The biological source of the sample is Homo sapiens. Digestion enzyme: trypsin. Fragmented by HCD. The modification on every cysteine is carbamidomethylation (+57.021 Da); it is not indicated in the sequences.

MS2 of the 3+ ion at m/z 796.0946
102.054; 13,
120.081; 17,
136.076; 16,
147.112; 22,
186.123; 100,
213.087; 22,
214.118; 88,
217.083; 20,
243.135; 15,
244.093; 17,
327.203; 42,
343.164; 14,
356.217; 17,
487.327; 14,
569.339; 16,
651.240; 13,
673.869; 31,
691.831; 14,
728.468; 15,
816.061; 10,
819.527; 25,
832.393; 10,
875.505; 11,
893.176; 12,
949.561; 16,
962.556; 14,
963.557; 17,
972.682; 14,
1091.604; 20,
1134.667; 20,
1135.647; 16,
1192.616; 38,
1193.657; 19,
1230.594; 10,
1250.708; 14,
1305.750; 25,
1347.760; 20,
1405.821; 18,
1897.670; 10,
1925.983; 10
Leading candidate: NVILEVNEAVLTESM(ox)IQNLIK
Certainty: 90%
Close rivals: nothing close
Modified residues: oxidation on M15 | Formula: C104H180N26O35S | Calculated monoisotopic mass: 2385.2825 Da | Mass error: -8.6 ppm | Bond coverage: 8 of 20 | Organism: Homo sapiens | Precursor neutral mass: 2385.262 Da
Explained peaks:
102.054 imm E
147.112 y1
186.123 a2
214.118 b2
217.083 int(ES)
243.135 int(LE)
244.093 int(NE)
327.203 b3
343.164 int(EVN)
356.217 y6-NH3++
487.327 y4
569.339 b5
728.468 y6
875.505 y7
1192.616 y10
1193.657 precursor++